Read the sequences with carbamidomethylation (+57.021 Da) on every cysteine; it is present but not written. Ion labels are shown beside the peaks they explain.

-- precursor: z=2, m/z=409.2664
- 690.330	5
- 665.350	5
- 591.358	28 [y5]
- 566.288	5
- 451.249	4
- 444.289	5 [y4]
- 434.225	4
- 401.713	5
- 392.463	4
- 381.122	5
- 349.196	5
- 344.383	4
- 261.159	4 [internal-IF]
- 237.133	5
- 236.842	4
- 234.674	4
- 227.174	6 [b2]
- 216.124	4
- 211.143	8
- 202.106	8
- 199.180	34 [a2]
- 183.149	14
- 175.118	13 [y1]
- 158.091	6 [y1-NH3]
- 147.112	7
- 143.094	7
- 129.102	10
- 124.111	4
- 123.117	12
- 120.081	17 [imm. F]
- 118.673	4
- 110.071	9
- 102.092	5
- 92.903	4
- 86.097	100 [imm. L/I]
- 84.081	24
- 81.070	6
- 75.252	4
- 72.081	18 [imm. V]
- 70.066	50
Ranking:
#1 LIFLGVR	very likely, 90%
PTMs: none
Monoisotopic mass: 816.5222 Da
Precursor error: -4.8 ppm
Explained intensity: 49%
Bond coverage: 3 of 6
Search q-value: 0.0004

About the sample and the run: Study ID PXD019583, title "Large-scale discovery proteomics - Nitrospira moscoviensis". This sample is of Nitrospira moscoviensis origin. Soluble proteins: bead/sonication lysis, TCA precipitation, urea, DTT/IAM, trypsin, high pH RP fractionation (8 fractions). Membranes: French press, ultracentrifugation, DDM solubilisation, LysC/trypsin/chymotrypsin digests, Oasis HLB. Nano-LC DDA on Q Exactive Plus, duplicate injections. Recorded for this sample: run type: fraction series; strain: M-1; genome: NZ_CP011801.1; material: cells; medium: NOB mineral salts medium with nitrite; setting: membrane bioreactor, steady state; extract: soluble protein fraction, high pH reversed-phase fractionated; fraction: high pH fraction 8. Protease: trypsin.